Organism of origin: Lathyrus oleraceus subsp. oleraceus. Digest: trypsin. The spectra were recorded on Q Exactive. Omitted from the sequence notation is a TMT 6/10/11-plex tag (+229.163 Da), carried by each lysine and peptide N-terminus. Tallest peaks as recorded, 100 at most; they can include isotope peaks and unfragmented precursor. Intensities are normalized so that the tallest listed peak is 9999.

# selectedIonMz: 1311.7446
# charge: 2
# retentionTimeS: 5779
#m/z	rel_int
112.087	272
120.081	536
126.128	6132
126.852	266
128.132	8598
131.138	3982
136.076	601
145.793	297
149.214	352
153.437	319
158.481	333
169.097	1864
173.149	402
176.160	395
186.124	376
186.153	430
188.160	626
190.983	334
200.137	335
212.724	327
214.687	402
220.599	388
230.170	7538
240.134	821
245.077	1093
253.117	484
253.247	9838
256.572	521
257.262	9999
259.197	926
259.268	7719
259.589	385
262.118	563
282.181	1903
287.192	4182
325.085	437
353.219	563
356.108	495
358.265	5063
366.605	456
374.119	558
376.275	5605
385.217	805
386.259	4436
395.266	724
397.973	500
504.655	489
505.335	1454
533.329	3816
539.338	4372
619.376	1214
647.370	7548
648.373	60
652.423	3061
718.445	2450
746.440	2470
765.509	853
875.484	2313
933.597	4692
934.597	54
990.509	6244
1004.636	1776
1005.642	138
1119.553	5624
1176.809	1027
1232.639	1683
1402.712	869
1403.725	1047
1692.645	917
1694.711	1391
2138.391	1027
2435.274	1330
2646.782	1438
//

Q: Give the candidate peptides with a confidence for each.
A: GVFNVEDEITSVVAPAILYK - near certain

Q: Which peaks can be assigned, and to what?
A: 128.132: reporter ion, 647.370: b4, 230.170: whole tag, 990.509: b7, 126.128: reporter ion, 1119.553: b8, 376.275: y1, 358.265: a2, 933.597: y6, 386.259: b2, 539.338: y2, 287.192: b1, 131.138: reporter ion, 533.329: b3, 652.423: y3, 746.440: b5, 718.445: a5, 875.484: b6, 282.181: internal PAI, 169.097: internal AP, 1004.636: y7, 1232.639: b9, 505.335: a3, 619.376: a4, 245.077: internal ED, 1403.725: b11-H2O isotope, 259.197: a1, 1402.712: b11-H2O, 765.509: y4, 240.134: internal APA, 395.266: internal PAIL, 136.076: imm Y, 262.118: internal FN, 353.219: internal APAI, 374.119: internal EDE, 120.081: imm F, 356.108: internal EDE-H2O, 1005.642: y7 isotope, 648.373: b4 isotope, 934.597: y6 isotope

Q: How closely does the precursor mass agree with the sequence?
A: The calculated value is m/z 1311.7434, and the resulting error is +0.9 ppm.

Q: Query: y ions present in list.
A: y1, y2, y3, y4, y6 and y7.

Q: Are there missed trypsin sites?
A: Zero missed sites.